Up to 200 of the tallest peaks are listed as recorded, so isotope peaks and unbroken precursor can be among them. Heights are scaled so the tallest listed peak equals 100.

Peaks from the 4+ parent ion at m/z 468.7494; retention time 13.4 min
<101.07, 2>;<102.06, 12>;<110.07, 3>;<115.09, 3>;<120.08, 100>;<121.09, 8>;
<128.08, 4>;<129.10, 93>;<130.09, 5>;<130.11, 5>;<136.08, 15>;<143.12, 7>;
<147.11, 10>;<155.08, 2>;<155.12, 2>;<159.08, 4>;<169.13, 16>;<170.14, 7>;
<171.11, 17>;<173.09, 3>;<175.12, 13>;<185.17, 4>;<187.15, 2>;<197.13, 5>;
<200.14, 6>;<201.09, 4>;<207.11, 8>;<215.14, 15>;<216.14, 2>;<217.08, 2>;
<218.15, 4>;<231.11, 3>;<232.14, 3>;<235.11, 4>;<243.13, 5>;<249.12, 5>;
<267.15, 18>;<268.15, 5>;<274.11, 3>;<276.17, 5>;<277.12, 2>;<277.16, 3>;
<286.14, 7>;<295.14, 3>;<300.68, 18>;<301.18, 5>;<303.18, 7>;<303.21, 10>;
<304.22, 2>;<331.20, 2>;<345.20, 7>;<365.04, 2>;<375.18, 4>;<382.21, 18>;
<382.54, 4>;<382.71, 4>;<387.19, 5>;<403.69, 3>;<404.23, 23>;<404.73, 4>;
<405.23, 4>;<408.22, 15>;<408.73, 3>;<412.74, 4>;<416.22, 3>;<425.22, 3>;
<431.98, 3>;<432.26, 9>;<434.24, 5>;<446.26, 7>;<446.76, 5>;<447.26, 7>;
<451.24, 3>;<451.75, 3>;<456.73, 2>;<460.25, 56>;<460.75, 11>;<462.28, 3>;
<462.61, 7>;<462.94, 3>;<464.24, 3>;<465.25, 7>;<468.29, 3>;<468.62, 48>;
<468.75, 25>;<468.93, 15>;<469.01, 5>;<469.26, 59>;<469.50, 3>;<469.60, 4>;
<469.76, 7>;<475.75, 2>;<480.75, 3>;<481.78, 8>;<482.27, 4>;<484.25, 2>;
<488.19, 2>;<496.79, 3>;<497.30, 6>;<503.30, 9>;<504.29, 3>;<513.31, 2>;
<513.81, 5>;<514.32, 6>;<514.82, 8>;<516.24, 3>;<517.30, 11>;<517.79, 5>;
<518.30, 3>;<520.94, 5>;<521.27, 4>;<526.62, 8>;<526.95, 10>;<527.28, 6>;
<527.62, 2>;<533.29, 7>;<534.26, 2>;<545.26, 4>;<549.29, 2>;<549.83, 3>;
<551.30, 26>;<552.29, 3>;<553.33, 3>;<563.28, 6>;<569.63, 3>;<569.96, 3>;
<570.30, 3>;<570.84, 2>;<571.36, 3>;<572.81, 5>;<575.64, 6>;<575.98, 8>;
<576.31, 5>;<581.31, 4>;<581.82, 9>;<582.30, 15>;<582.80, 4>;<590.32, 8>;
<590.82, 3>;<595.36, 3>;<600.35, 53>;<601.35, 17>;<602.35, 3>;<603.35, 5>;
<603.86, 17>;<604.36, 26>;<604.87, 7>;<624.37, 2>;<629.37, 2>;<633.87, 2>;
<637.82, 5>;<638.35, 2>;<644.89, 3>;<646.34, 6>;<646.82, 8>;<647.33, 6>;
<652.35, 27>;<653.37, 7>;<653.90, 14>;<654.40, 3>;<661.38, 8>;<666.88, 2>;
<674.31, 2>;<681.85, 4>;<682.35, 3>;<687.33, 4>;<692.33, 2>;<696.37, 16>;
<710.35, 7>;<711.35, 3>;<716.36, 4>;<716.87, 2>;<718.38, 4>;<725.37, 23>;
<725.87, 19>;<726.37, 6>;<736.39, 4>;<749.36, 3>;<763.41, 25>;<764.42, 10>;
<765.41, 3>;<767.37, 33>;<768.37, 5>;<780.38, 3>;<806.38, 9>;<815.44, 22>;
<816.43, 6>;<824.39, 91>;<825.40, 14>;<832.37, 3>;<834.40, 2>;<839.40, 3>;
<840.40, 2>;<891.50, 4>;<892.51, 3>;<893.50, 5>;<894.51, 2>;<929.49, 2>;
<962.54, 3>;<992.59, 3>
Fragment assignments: 102.06 [imm E], 120.08 [imm F], 121.09 [imm F M+1], 136.08 [imm Y], 175.12 [y1], 267.15 [a2], 268.15 [a2 M+1], 295.14 [b2], 300.68 [y5^2], 301.18 [y5^2 M+1], 303.21 [y2], 304.22 [y2 M+1], 345.20 [y9^3], 382.21 [y6^2], 382.71 [y6^2 M+1], 432.26 [y3], 434.24 [internal-FKSA], 446.26 [y7^2], 446.76 [y7^2 M+1], 464.24 [prec-18^4], 468.75 [prec^4], 481.78 [y8^2], 503.30 [y4], 517.30 [y9^2], 526.62 [y14^3], 526.95 [y14^3 M+1], 572.81 [y10-18^2], 575.64 [y15^3], 581.31 [b5], 581.82 [y10^2], 600.35 [y5], 601.35 [y5 M+1], 637.82 [y11-17^2], 646.34 [y11^2], 681.85 [y12^2], 682.35 [y12^2 M+1], 710.35 [b6], 711.35 [b6 M+1], 716.36 [y13-18^2], 716.87 [y13-18^2 M+1], 725.37 [y13^2], 725.87 [y13^2 M+1], 763.41 [y6], 764.42 [y6 M+1], 765.41 [y6 M+2], 839.40 [b7], 840.40 [b7 M+1], 891.50 [y7], 892.51 [y7 M+1], 962.54 [y8]
Proposed peptide: FFKSAEEAAKYPAEKR
Assignment confidence: near certain
Next best: nothing close
Precursor error: +5.7 ppm
Explained intensity: 32%
Cleavages seen: 15 of 15
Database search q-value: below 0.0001
Protein: Uncharacterized ArCR, COG2043 (DEACI_1328, A0A8S0Y2D8)
Location: 32-47
Organism: Acididesulfobacillus acetoxydans
Measured neutral mass: 1870.968 Da
Order not shown by the fragments: none
Likely also present: IGDTFTAGR/2 at m/z 469.25, with 171.11 [b2], 232.14 [y2], 286.14 [b3], 303.18 [y3], 387.19 [b4], 404.23 [y4], 534.26 [b5], 551.30 [y5], 652.35 [y6], 767.37 [y7], 824.39 [y8]

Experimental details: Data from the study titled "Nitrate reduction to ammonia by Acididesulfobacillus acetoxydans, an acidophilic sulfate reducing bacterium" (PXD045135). This sample is of Acididesulfobacillus acetoxydans origin. Sample details: strain: DSM 29876; material: cells; medium: anoxic basal medium with glycerol and yeast extract; time: mid-exponential phase; treatment: sulfate as electron acceptor (20 mM sulfate). Protease for the digest: trypsin. The spectra come from Orbitrap Exploris 480, and fragmentation was by HCD.